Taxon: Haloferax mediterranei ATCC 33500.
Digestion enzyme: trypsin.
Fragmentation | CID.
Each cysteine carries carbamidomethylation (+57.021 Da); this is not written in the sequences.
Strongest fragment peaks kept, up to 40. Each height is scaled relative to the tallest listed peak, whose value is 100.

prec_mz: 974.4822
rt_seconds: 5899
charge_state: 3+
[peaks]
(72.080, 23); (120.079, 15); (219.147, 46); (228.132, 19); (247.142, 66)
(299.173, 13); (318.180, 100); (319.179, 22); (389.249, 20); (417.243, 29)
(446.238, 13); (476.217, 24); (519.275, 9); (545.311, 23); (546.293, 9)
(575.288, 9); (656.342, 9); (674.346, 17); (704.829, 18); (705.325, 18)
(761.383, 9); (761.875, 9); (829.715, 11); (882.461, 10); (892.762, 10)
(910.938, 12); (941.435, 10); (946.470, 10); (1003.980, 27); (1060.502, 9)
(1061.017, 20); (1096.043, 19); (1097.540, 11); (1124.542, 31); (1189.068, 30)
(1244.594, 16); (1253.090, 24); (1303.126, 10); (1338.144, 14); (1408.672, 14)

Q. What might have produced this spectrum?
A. VFAVQEGAIDAGLEIPHNDAVLADWDR
Reliability: confident, 99%
Other candidates: nothing close

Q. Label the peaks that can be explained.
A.
immonium V: 72.080
immonium F: 120.079
a2: 219.147
VQ internal: 228.132
b2: 247.142
b3: 318.180
b4: 417.243
FAVQ internal: 446.238
y3: 476.217
b5: 545.311
b6-H2O: 656.342
b6: 674.346
y12++: 704.829
y12++ iso1: 705.325
y13++: 761.383
y16++: 910.938
y17++: 946.470
y18++: 1003.980
y9: 1060.502
y20++: 1096.043
y21++: 1124.542
y22++: 1189.068
y23-NH3++: 1244.594
y23++: 1253.090
y25++: 1338.144
y12: 1408.672